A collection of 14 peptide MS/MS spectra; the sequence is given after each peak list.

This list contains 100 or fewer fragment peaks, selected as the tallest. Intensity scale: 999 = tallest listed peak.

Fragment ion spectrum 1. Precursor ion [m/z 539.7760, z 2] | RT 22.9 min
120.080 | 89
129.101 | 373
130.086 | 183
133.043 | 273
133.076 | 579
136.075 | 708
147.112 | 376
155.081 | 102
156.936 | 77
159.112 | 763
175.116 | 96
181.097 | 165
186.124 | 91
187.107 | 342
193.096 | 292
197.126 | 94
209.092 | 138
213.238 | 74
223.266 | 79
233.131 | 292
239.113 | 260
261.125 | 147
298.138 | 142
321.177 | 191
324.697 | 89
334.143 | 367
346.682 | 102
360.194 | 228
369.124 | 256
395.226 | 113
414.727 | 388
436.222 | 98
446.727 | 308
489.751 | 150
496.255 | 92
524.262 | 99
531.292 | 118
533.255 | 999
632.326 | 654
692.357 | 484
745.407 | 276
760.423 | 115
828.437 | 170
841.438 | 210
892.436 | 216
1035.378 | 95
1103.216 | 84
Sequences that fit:
* SVM(ox)IVPDSSK (confidence 0.99)
Error: -0.2 ppm
Precursor neutral mass: 1077.537 Da
Fragment assignments: 129.101 = y1-H2O; 130.086 = y1-NH3; 147.112 = y1; 159.112 = a2; 187.107 = b2; 197.126 = internal-VP; 233.131 = internal-M(ox)I-CO; 261.125 = internal-M(ox)I; 321.177 = y3; 334.143 = b3; 360.194 = internal-VM(ox)I; 414.727 = y8-CH4SO++; 446.727 = y8++; 496.255 = y9++; 533.255 = y5; 632.326 = y6; 745.407 = y7; 892.436 = y8

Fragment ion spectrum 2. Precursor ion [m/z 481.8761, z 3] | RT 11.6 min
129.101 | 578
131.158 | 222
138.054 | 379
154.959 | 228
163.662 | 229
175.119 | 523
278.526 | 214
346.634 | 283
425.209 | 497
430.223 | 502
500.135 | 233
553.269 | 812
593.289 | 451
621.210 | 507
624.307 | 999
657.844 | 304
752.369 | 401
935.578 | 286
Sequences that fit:
* AM(ox)SGEEAQAQYSR (confidence 0.99)
Error: -2.2 ppm
Precursor neutral mass: 1442.606 Da
Fragment assignments: 175.119 = y1; 425.209 = y3; 553.269 = y4; 621.210 = b6; 624.307 = y5; 752.369 = y6

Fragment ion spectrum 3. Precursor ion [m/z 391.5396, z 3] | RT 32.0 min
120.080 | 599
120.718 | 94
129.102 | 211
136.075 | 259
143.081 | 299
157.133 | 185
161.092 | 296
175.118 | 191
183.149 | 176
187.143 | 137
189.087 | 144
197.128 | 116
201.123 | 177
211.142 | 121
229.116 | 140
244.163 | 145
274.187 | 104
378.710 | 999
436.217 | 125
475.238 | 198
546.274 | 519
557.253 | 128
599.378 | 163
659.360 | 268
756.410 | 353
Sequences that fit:
* STLDPLAHYR (confidence 0.99)
Error: -1.4 ppm
Precursor neutral mass: 1171.597 Da
Fragment assignments: 136.075 = Imm-Y; 161.092 = a2; 175.118 = y1; 183.149 = internal-PL-CO; 189.087 = b2; 201.123 = internal-LD-CO; 211.142 = internal-PL; 229.116 = internal-LD; 378.710 = y6++; 436.217 = y7++; 475.238 = y3; 546.274 = y4; 659.360 = y5; 756.410 = y6

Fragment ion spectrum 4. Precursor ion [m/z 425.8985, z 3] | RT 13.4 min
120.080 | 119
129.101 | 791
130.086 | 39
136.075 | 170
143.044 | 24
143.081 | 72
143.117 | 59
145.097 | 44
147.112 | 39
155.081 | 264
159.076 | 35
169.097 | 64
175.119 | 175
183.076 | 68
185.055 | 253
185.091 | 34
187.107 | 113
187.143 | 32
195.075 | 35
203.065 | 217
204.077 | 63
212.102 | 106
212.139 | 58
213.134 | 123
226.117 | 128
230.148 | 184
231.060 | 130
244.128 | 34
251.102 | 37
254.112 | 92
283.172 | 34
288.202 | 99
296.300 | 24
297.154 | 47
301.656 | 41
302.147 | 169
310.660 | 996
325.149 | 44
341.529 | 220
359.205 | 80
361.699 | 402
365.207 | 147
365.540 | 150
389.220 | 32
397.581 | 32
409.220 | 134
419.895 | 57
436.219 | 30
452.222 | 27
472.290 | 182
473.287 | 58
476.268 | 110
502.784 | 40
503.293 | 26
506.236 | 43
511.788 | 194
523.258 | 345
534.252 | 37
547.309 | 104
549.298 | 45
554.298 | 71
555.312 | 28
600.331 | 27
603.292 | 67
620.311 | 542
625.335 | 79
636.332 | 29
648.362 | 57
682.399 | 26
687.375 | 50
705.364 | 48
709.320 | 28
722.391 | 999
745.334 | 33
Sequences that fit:
* (pyro)-QAAATKPAEHIR (confidence 0.99)
Error: +0.4 ppm
Precursor neutral mass: 1274.674 Da
Fragment assignments: 155.081 = a2; 175.119 = y1; 183.076 = b2; 213.134 = y3++; 226.117 = a3; 244.128 = internal-AAT; 254.112 = b3; 288.202 = y2; 297.154 = a4; 325.149 = b4; 341.529 = y9+++; 361.699 = b8++; 365.207 = y10+++; 365.540 = y10+++ 13C; 419.895 = parent-H2O+++; 476.268 = y8++; 502.784 = y9-H2O++; 511.788 = y9++; 547.309 = y10++; 554.298 = b6; 625.335 = y5; 705.364 = b8-NH3; 722.391 = b8

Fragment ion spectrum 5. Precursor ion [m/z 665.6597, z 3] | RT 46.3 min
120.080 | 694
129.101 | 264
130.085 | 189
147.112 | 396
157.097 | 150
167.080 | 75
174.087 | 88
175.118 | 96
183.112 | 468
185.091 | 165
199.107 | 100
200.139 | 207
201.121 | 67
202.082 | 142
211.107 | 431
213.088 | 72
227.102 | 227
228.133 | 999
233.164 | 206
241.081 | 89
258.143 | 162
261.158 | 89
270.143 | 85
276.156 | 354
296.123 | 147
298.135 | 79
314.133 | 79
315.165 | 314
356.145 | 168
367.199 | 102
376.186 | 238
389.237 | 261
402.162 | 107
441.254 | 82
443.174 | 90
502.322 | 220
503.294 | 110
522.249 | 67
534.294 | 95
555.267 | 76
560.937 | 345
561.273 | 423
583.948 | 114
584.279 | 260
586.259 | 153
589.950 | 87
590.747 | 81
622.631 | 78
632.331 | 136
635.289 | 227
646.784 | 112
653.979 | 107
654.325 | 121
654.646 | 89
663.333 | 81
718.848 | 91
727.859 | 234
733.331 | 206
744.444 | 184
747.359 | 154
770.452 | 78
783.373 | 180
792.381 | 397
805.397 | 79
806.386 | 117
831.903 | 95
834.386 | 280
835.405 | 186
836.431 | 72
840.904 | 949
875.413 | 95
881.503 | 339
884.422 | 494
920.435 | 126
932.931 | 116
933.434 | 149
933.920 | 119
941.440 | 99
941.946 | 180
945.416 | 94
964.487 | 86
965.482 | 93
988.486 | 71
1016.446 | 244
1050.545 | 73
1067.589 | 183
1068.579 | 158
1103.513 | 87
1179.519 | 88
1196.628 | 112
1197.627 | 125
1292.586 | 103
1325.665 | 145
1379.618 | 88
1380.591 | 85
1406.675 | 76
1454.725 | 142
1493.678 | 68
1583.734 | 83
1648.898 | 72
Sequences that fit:
* LNSPEEEEWHEILLEK (confidence 0.99)
Error: -3.0 ppm
Precursor neutral mass: 1993.957 Da
Fragment assignments: 129.101 = y1-H2O; 130.085 = y1-NH3; 147.112 = y1; 157.097 = internal-SP-CO; 167.080 = internal-SP-H2O; 174.087 = internal-NS-CO; 185.091 = internal-SP; 199.107 = internal-PE-CO; 200.139 = a2; 202.082 = internal-NS; 211.107 = b2-NH3; 227.102 = internal-PE; 228.133 = b2; 258.143 = y2-H2O; 276.156 = y2; 296.123 = internal-SPE-H2O; 298.135 = b3-NH3; 314.133 = internal-SPE; 315.165 = b3; 356.145 = internal-PEE; 389.237 = y3; 441.254 = y7++; 443.174 = internal-SPEE; 502.322 = y4; 534.294 = y8++; 560.937 = y13+++; 561.273 = y13+++ 13C; 589.950 = y14+++; 654.325 = y10-H2O++; 663.333 = y10++; 718.848 = y11-H2O++; 727.859 = y11++; 744.444 = y6; 783.373 = y12-H2O++; 792.381 = y12++; 831.903 = y13-H2O++; 840.904 = y13++; 875.413 = y14-H2O++; 881.503 = y7; 884.422 = y14++; 932.931 = y15-NH3++; 933.434 = y15-NH3++ 13C; 941.440 = y15++; 941.946 = y15++ 13C; 1050.545 = y8-NH3; 1067.589 = y8; 1196.628 = y9; 1197.627 = y9 13C; 1325.665 = y10; 1454.725 = y11; 1583.734 = y12

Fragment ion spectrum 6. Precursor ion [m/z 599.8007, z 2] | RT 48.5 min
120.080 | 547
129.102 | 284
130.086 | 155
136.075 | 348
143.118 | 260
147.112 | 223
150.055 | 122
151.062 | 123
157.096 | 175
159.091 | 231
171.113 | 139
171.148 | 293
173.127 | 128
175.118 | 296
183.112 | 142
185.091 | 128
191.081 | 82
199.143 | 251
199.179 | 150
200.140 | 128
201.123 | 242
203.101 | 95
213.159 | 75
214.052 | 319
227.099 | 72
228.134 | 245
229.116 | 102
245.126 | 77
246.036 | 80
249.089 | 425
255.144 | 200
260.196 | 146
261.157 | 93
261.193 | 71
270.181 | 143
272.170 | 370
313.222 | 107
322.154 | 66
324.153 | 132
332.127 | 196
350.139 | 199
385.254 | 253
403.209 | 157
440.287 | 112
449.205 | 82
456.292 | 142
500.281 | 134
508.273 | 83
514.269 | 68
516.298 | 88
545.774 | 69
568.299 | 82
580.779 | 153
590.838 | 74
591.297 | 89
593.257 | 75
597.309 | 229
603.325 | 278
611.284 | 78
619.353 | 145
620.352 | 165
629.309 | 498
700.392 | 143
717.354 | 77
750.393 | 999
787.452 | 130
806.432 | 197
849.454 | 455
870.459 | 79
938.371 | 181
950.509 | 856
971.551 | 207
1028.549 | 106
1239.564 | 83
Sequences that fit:
* TM(ox)TVFSLMPR (confidence 0.99)
Error: -1.5 ppm
Precursor neutral mass: 1197.587 Da
Fragment assignments: 120.080 = Imm-F; 175.118 = y1; 185.091 = b2-CH4SO; 249.089 = b2; 255.144 = y2-NH3; 272.170 = y2; 332.127 = b3-H2O; 350.139 = b3; 403.209 = y3; 449.205 = b4; 516.298 = y4; 603.325 = y5; 750.393 = y6; 849.454 = y7; 950.509 = y8

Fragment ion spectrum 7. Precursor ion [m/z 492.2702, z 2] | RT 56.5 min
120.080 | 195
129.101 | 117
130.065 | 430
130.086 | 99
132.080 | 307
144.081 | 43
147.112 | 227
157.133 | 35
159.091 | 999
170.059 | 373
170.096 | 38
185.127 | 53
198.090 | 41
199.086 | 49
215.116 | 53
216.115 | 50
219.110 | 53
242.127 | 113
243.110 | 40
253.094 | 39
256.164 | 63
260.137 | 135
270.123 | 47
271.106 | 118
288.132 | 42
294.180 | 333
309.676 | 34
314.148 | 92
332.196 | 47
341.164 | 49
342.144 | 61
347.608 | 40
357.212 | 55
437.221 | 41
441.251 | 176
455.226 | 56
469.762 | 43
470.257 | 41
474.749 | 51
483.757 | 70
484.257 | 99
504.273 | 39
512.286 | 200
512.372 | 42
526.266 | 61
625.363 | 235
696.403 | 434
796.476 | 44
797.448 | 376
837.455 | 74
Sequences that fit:
* WTALAFFK (confidence 0.99)
Error: -1.8 ppm
Precursor neutral mass: 982.526 Da
Fragment assignments: 120.080 = Imm-F; 129.101 = y1-H2O; 130.086 = y1-NH3; 147.112 = y1; 157.133 = internal-AL-CO; 159.091 = Imm-W; 185.127 = internal-AL; 219.110 = internal-AF; 256.164 = internal-ALA; 260.137 = a2; 270.123 = b2-H2O; 288.132 = b2; 294.180 = y2; 332.196 = internal-LAF; 341.164 = b3-H2O; 357.212 = internal-TALA; 441.251 = y3; 483.757 = parent-NH3++; 512.286 = y4; 625.363 = y5; 696.403 = y6; 797.448 = y7

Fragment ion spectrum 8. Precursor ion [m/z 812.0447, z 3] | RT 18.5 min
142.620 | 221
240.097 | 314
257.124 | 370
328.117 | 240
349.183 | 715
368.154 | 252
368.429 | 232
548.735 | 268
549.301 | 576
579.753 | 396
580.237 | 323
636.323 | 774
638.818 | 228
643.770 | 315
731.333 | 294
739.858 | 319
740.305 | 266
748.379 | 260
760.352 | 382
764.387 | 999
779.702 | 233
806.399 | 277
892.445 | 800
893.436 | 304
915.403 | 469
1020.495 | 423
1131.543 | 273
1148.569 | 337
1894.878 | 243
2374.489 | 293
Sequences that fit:
* IAHM(ox)NFGQNEQQQQQSSLSSR (confidence 0.90)
Error: +1.3 ppm
Precursor neutral mass: 2433.112 Da
Fragment assignments: 257.124 = internal-QQ; 349.183 = y3; 549.301 = y5; 579.753 = b10++; 636.323 = y6; 638.818 = y11++; 760.352 = y13++; 764.387 = y7; 892.445 = y8; 915.403 = b8; 1020.495 = y9; 1131.543 = y10-NH3; 1148.569 = y10

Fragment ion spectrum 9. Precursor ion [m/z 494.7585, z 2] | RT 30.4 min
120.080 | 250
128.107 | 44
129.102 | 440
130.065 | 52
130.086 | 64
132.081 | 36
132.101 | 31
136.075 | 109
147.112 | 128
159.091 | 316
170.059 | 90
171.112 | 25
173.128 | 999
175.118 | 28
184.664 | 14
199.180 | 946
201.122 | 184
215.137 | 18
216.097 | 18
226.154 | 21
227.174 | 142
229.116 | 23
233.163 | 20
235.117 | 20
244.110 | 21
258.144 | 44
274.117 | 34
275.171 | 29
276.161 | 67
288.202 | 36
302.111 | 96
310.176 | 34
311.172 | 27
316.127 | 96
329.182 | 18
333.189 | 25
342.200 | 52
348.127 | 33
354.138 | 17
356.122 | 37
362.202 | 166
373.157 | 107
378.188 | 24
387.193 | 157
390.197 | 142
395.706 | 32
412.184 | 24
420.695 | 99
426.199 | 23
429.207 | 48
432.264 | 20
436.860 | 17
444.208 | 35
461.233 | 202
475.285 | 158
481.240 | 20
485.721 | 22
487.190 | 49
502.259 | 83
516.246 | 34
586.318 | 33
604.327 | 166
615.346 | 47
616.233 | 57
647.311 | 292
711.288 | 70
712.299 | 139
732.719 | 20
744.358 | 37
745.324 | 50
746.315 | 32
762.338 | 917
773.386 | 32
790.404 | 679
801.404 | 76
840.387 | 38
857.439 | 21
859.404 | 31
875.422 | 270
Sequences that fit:
* IIDWANEK (confidence 0.99)
Error: -0.1 ppm
Precursor neutral mass: 987.502 Da
Fragment assignments: 129.102 = y1-H2O; 130.086 = y1-NH3; 147.112 = y1; 159.091 = Imm-W; 199.180 = a2; 201.122 = internal-ID-CO; 227.174 = b2; 229.116 = internal-ID; 258.144 = y2-H2O; 274.117 = internal-DW-CO; 302.111 = internal-DW; 342.200 = b3; 373.157 = y6-NH3++; 390.197 = y3; 429.207 = y7-H2O++; 444.208 = y4-NH3; 461.233 = y4; 487.190 = internal-DWAN; 647.311 = y5; 762.338 = y6; 875.422 = y7

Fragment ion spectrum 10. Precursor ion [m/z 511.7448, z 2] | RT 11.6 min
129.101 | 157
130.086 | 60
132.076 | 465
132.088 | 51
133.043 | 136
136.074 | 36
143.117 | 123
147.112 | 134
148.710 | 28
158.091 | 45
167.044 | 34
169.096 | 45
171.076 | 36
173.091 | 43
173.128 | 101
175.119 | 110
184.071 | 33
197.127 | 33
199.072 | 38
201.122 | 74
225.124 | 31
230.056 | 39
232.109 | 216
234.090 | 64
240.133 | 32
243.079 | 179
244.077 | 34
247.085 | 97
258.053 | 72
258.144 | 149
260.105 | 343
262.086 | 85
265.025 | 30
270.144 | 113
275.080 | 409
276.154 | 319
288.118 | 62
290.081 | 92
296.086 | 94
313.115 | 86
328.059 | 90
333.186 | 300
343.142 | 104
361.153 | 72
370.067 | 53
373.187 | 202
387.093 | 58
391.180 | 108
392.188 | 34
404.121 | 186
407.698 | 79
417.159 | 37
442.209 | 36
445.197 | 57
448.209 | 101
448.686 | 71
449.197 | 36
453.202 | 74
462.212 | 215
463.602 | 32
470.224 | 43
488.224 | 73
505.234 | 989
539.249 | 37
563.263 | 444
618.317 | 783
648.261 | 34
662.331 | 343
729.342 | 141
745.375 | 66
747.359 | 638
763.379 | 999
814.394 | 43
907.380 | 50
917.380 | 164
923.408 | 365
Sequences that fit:
* VC(cam)TVTADEK (confidence 0.99)
Error: +0.0 ppm
Precursor neutral mass: 1021.475 Da
Fragment assignments: 129.101 = y1-H2O; 130.086 = y1-NH3; 133.043 = Imm-C(cam); 147.112 = y1; 232.109 = a2; 258.144 = y2-H2O; 260.105 = b2; 276.154 = y2; 288.118 = internal-TAD; 343.142 = b3-H2O; 361.153 = b3; 373.187 = y7-H2O++; 391.180 = y3; 417.159 = internal-TADE; 442.209 = b4-H2O; 453.202 = y8-H2O++; 462.212 = y4; 563.263 = y5; 662.331 = y6; 745.375 = y7-H2O; 763.379 = y7; 923.408 = y8

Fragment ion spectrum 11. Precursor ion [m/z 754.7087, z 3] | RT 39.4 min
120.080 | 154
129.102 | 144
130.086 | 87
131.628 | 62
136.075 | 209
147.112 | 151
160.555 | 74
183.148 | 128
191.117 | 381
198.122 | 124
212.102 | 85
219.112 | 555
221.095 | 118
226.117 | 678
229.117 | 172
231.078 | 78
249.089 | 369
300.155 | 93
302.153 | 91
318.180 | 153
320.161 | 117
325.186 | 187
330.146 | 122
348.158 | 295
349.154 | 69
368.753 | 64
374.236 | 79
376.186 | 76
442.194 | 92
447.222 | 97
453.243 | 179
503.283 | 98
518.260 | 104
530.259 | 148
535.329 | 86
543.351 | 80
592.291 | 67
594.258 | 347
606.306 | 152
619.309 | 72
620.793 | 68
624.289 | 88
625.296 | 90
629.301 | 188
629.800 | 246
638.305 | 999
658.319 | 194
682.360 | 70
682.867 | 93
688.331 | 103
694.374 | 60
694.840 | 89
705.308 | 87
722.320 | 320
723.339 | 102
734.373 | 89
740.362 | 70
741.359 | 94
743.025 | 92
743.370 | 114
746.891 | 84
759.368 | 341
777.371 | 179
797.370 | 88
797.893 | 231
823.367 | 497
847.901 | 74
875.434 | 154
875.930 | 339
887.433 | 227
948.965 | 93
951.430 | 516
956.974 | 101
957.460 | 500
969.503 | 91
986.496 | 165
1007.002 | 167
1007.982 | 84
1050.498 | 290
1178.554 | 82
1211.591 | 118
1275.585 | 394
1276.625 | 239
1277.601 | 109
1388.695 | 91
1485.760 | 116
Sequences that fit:
* AFVEATSAPLPQVQTQGQM(ox)SR (confidence 0.99)
Error: -3.0 ppm
Precursor neutral mass: 2261.104 Da
Fragment assignments: 120.080 = Imm-F; 191.117 = a2; 198.122 = internal-PQ-CO; 219.112 = b2; 226.117 = internal-PQ; 229.117 = internal-VE; 300.155 = internal-VEA; 318.180 = b3; 325.186 = internal-PQV; 376.186 = internal-FVE; 447.222 = b4; 453.243 = internal-PQVQ; 518.260 = b5; 594.258 = y5; 606.306 = y11-CH4SO++; 619.309 = b6; 629.301 = y11-H2O++; 629.800 = y11-NH3++; 638.305 = y11++; 688.331 = b7-H2O; 694.840 = y12++; 705.308 = y6-NH3; 722.320 = y6; 734.373 = y13-H2O++; 743.370 = y13++; 759.368 = b8-H2O; 777.371 = b8; 823.367 = y7; 887.433 = y8-CH4SO; 951.430 = y8; 969.503 = b10-H2O; 986.496 = y9-CH4SO; 1050.498 = y9; 1178.554 = y10; 1388.695 = y12; 1485.760 = y13

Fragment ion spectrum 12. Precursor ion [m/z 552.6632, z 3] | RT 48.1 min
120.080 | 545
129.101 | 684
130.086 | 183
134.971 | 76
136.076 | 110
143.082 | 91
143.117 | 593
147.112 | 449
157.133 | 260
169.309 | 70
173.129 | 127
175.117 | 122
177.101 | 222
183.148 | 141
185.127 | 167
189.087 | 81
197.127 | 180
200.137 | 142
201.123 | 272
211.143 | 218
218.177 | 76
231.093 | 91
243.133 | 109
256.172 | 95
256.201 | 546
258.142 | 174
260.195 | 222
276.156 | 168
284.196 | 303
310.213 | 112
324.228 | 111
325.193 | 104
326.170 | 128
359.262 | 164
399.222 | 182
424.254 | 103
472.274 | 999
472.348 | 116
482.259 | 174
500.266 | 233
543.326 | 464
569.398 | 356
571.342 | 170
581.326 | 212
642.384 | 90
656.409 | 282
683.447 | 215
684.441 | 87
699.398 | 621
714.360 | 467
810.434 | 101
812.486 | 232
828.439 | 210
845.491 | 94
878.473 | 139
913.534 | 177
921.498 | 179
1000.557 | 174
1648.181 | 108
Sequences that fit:
* GFKPLISTENPLVLK (confidence 0.99)
Error: +1.2 ppm
Precursor neutral mass: 1654.968 Da
Fragment assignments: 120.080 = Imm-F; 129.101 = y1-H2O; 130.086 = y1-NH3; 147.112 = y1; 177.101 = a2; 260.195 = y2; 310.213 = internal-PLV; 324.228 = internal-PLI; 359.262 = y3; 424.254 = internal-NPLV; 472.348 = y4; 543.326 = b5; 569.398 = y5; 656.409 = b6; 683.447 = y6; 812.486 = y7; 913.534 = y8; 1000.557 = y9

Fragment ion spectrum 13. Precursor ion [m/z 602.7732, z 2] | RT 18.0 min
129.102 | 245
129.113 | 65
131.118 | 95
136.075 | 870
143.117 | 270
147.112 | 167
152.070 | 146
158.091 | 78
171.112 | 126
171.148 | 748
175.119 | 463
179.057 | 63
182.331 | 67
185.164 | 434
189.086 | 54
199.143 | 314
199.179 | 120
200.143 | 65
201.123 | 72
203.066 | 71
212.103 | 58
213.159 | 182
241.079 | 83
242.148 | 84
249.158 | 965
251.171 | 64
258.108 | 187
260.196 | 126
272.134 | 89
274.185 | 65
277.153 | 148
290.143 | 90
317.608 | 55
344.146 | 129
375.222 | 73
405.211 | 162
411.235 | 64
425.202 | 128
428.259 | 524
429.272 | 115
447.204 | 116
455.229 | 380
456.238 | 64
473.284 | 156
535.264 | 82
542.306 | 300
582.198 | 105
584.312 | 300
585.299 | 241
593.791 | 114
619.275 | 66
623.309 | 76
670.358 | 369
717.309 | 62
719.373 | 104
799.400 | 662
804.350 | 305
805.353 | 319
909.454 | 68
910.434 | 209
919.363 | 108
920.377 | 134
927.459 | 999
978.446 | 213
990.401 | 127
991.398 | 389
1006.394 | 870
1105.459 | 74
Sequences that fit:
* VVSDSYEYDK (confidence 0.99)
Error: +1.9 ppm
Precursor neutral mass: 1203.532 Da
Fragment assignments: 129.102 = y1-H2O; 136.075 = Imm-Y; 147.112 = y1; 171.148 = a2; 199.143 = b2; 425.202 = y3; 717.309 = y5; 919.363 = y7; 1006.394 = y8; 1105.459 = y9

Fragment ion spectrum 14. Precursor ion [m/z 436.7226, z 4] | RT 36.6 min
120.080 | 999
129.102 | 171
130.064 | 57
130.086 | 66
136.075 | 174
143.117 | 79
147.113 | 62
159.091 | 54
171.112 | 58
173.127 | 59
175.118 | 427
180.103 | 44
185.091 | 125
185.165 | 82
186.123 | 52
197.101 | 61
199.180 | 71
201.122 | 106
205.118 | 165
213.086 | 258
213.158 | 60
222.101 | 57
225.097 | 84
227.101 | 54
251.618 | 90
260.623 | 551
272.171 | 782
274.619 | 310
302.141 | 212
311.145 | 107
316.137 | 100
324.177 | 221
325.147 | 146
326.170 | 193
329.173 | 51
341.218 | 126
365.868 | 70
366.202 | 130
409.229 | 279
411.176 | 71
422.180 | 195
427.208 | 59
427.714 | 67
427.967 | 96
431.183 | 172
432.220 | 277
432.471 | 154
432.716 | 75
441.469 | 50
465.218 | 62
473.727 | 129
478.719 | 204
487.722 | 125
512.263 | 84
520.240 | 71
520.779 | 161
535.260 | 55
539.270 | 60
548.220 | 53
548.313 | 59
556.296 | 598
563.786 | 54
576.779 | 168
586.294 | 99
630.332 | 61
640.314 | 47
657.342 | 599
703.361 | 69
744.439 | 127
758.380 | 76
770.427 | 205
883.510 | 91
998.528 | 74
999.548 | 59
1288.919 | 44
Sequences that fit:
* HSWHTPDLITFHPR (confidence 0.99)
Error: -1.6 ppm
Precursor neutral mass: 1742.861 Da
Fragment assignments: 120.080 = Imm-F; 159.091 = Imm-W; 175.118 = y1; 185.091 = internal-PD-CO; 197.101 = a2; 205.118 = y3++; 213.086 = internal-PD; 225.097 = b2; 272.171 = y2; 274.619 = b4++; 316.137 = b5-H2O++; 325.147 = b5++; 326.170 = internal-PDL; 329.173 = y5++; 365.868 = y9+++; 409.229 = y3; 411.176 = b3; 422.180 = b7-H2O++; 431.183 = b7++; 432.220 = parent-H2O++++; 432.471 = parent-H2O++++ 13C; 478.719 = b8-H2O++; 487.722 = b8++; 535.260 = b9-H2O++; 539.270 = y4-NH3; 556.296 = y4; 640.314 = y5-NH3; 657.342 = y5; 770.427 = y6; 883.510 = y7; 998.528 = y8

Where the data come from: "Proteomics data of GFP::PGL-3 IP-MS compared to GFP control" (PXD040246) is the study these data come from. Sample: Caenorhabditis elegans. Experimental condition: material: embryos; treatment: heat stress (26 °C); extract: GFP-Trap immunoprecipitation. The digest was prepared with trypsin. The measurements used Orbitrap Exploris 480 as the mass spectrometer and HCD for fragmentation.